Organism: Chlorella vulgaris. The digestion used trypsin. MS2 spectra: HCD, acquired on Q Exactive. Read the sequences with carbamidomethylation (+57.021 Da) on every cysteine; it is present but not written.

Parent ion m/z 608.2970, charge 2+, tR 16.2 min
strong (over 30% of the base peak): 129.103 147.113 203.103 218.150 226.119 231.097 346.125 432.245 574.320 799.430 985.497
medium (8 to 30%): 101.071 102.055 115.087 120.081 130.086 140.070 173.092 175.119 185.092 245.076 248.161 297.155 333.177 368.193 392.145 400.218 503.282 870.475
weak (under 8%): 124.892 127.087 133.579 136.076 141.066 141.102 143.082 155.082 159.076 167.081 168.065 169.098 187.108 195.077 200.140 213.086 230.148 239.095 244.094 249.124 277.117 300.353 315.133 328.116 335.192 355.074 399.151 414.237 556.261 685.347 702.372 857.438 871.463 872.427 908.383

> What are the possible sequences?
TEDAPQAAPSTK (99%)

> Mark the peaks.
101.071: immonium Q; 102.055: immonium E; 115.087: internal AA-CO; 129.103: y1-H2O; 130.086: y1-NH3; 141.102: internal AP-CO; 143.082: internal AA; 147.113: y1; 167.081: internal PS-H2O; 169.098: internal AP; 185.092: internal PS; 203.103: a2; 213.086: b2-H2O; 226.119: internal PQ; 230.148: y2-H2O; 231.097: b2; 245.076: internal ED; 248.161: y2; 297.155: internal APQ; 328.116: b3-H2O; 335.192: y3; 346.125: b3; 368.193: internal APQA; 399.151: b4-H2O; 400.218: y8++; 414.237: y4-H2O; 432.245: y4; 503.282: y5; 574.320: y6; 685.347: y7-NH3; 702.372: y7; 799.430: y8; 870.475: y9; 985.497: y10

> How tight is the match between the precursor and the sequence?
Calculated m/z: 608.2962; error: +1.3 ppm.

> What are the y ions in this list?
y1, y2, y3, y4, y5, y6, y7, y8, y9 and y10.